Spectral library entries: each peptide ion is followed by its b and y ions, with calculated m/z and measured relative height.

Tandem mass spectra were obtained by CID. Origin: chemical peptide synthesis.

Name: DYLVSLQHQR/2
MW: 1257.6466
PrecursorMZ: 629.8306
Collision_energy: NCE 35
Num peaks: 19
279.0975 34 b(2)
303.1775 11 y(2)
341.1932 3 y(5)²⁺
384.7092 12 y(6)²⁺
392.1816 37 b(3)
434.2434 18 y(7)²⁺
440.2365 24 y(3)
491.2500 36 b(4)
568.2950 27 y(4)
572.3171 27 y(9)²⁺
578.2820 4 b(5)
681.3791 18 y(5)
691.3661 2 b(6)
768.4111 100 y(6)
819.4247 2 b(7)
867.4796 39 y(7)
956.4836 8 b(8)
980.5636 6 y(8)
1084.5422 5 b(9)

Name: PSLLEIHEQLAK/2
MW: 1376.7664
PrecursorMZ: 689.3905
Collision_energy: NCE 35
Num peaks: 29
218.1499 6 y(2)
298.1761 22 b(3)
331.2340 12 y(3)
363.2007 3 y(6)²⁺
395.7265 6 b(7)²⁺
411.2602 15 b(4)
419.7427 2 y(7)²⁺
459.2926 22 y(4)
460.2478 5 b(8)²⁺
484.2640 5 y(8)²⁺
524.2771 12 b(9)²⁺
540.3028 43 b(5)
580.8192 14 b(10)²⁺
588.3351 42 y(5)
597.3481 56 y(10)²⁺
616.3377 11 b(11)²⁺
640.8641 48 y(11)²⁺
653.3868 32 b(6)
725.3940 98 y(6)
790.4457 28 b(7)
838.4781 83 y(7)
919.4883 24 b(8)
967.5208 100 y(8)
1047.5470 19 b(9)
1080.6047 47 y(9)
1160.6310 24 b(10)
1193.6888 12 y(10)
1231.6681 29 b(11)
1280.7208 6 y(11)

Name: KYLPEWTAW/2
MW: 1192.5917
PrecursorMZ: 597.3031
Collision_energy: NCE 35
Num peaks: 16
205.0972 23 y(1)
276.1343 9 y(2)
292.1656 3 b(2)
377.1819 9 y(3)
405.2496 74 b(3)
459.7396 1 b(7)²⁺
495.2582 3 b(8)²⁺
502.3024 2 b(4)
563.2612 8 y(4)
631.3450 8 b(5)
692.3038 1 y(5)
789.3566 100 y(6)
817.4243 18 b(6)
902.4407 4 y(7)
918.4720 15 b(7)
989.5091 57 b(8)

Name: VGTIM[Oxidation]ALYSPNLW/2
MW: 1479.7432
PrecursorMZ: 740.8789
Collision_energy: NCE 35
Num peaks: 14
318.1812 2 y(2)
518.2643 3 b(5)
529.2769 18 y(4)
589.3014 4 b(6)
616.3090 100 y(5)
702.3855 24 b(7)
779.3723 31 y(6)
865.4488 93 b(8)
892.4564 5 y(7)
952.4808 15 b(9)
963.4935 3 y(8)
1110.5288 2 y(9)
1163.5765 8 b(11)
1276.6606 47 b(12)

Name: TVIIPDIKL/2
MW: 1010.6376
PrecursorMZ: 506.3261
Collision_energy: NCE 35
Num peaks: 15
201.1234 26 b(2)
260.1969 3 y(2)
314.2074 16 b(3)
373.2809 7 y(3)
406.2680 6 y(7)²⁺
427.2915 20 b(4)
440.7787 4 b(8)²⁺
455.8022 2 y(8)²⁺
488.3079 4 y(4)
585.3607 41 y(5)
639.3712 4 b(6)
698.4447 21 y(6)
752.4553 4 b(7)
811.5287 100 y(7)
880.5502 2 b(8)

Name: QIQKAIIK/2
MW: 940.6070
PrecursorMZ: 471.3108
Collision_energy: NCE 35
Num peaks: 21
147.1128 35 y(1)
222.6627 5 y(4)²⁺
242.1499 50 b(2)
249.6554 5 b(4)²⁺
260.1969 60 y(2)
285.1739 10 b(5)²⁺
286.7101 10 y(5)²⁺
341.7159 30 b(6)²⁺
350.7394 15 y(6)²⁺
370.2085 15 b(3)
373.2809 30 y(3)
398.2580 35 b(7)²⁺
407.2815 45 y(7)²⁺
444.3181 75 y(4)
498.3035 15 b(4)
569.3406 25 b(5)
572.4130 35 y(5)
682.4246 65 b(6)
700.4716 100 y(6)
795.5087 80 b(7)
813.5557 25 y(7)